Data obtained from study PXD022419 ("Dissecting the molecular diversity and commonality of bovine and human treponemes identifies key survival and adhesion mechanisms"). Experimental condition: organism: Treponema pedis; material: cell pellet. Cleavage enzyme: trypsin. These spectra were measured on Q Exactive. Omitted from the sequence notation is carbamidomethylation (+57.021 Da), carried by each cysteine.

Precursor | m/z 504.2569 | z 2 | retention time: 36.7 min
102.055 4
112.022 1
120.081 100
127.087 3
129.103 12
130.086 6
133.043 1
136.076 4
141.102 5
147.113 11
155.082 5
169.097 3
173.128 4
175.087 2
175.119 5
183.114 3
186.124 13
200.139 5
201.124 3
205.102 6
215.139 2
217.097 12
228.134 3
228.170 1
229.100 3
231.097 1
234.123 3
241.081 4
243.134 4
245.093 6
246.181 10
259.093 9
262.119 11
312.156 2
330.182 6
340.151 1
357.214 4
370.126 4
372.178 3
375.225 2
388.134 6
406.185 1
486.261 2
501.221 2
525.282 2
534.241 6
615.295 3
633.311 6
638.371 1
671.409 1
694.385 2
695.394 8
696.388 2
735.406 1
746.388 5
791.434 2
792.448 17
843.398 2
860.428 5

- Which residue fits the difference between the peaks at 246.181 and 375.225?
  That is a gap of 129.044, so it matches glutamate (E) (residue mass 129.043).

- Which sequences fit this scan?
  1) FNIEEEVK, 0.99

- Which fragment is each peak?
  102.055 (imm(E)); 120.081 (imm(F)); 129.103 (y1-H2O); 130.086 (y1-NH3); 147.113 (y1); 200.139 (NI-CO internal); 215.139 (IE-CO internal); 228.134 (NI internal); 228.170 (y2-H2O); 231.097 (EE-CO internal); 234.123 (a2); 241.081 (EE-H2O internal); 243.134 (IE internal); 245.093 (b2-NH3); 246.181 (y2); 259.093 (EE internal); 262.119 (b2); 357.214 (y3-H2O); 370.126 (EEE-H2O internal); 372.178 (IEE internal); 375.225 (y3); 388.134 (EEE internal); 486.261 (y4-H2O); 501.221 (IEEE internal); 615.295 (y5-H2O); 633.311 (y5); 746.388 (y6); 843.398 (b7-H2O); 860.428 (y7)

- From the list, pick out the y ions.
  y1, y2, y3, y5, y6 and y7.

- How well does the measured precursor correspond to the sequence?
  The deviation from the calculated m/z of 504.2558 is +2.1 ppm.

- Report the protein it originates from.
  Glutamate mutase (mutL2, S5ZZA6, Treponema pedis), residues 322 to 329.